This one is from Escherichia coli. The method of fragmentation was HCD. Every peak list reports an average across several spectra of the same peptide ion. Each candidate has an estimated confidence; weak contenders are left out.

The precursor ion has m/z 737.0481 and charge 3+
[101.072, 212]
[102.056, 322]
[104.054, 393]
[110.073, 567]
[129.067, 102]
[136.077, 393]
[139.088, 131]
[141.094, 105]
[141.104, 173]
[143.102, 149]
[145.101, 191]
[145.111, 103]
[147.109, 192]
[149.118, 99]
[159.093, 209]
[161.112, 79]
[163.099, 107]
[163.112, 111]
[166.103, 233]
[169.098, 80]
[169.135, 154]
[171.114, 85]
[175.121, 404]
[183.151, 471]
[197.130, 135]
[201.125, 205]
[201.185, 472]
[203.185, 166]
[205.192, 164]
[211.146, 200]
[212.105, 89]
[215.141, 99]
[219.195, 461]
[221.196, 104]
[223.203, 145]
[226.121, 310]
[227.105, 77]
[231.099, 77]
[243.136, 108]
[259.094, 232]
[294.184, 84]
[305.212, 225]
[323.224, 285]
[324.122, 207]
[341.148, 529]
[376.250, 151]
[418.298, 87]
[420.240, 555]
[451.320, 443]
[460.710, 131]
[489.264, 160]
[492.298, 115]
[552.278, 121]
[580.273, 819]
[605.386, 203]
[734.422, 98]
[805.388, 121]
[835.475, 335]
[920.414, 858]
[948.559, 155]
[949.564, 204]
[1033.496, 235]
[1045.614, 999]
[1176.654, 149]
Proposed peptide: [iTRAQ8plex]-DC[Carbamidomethyl]PQDIMPLTELFVAR
Assignment confidence: near certain
Modifications: an iTRAQ 8-plex tag on the N-terminus and carbamidomethylation on C2; Theoretical neutral mass: 2208.1226 Da; Explained intensity: 45%; Bond coverage: 12 of 15; Source protein: HTH-type transcriptional regulatory protein TyrR (tyrR, P07604); Protein positions: 372-387; Organism: Escherichia coli
Assignments:
101.072	imm. Q
102.056	imm. E
104.054	imm. M
175.121	y1
305.212	tag ion
341.148	internal-PQD
420.240	b1
492.298	y4
552.278	a2
580.273	b2
605.386	y5
734.422	y6
805.388	b4
835.475	y7
920.414	b5
948.559	y8
1033.496	b6
1045.614	y9
1176.654	y10